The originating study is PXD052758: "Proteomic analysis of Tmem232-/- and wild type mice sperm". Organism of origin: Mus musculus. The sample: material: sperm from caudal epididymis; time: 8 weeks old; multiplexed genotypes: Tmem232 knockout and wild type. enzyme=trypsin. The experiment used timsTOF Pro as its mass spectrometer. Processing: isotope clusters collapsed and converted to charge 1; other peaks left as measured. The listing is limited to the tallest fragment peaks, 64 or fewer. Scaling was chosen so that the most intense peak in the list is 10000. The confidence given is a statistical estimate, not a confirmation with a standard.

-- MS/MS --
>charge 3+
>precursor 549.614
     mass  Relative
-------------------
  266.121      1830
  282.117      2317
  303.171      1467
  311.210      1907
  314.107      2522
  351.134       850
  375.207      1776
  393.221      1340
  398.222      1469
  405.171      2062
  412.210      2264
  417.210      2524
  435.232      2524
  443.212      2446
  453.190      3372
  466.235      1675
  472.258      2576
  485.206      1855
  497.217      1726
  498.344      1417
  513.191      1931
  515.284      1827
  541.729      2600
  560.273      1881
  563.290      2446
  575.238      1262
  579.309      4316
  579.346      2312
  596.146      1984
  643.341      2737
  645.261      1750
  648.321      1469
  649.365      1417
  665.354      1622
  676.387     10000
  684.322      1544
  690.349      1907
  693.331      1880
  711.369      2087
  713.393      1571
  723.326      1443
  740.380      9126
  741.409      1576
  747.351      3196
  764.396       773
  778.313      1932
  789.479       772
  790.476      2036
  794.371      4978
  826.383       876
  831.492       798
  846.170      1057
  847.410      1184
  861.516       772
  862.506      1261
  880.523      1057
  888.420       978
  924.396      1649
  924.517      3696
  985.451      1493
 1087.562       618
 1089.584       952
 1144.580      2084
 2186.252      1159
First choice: PIYEGYALPHAIM[Oxidation]R (95%)
Explained intensity: 31% | Bonds covered: 7 of 13 | Neutral mass: 1645.820 Da | Specificity: one end was not made by the enzyme | Order taken from the database: P1-E4, H10-A11, I12-R14
Fragment annotation:
- y3, 435.232
- int YEGY, 513.191
- b5, 560.273
- y5, 643.341
- y6-CH4SO, 676.387
- b6, 723.326
- y6, 740.380
- b7, 794.371
- y8, 924.517
- y9, 1087.562
- y10, 1144.580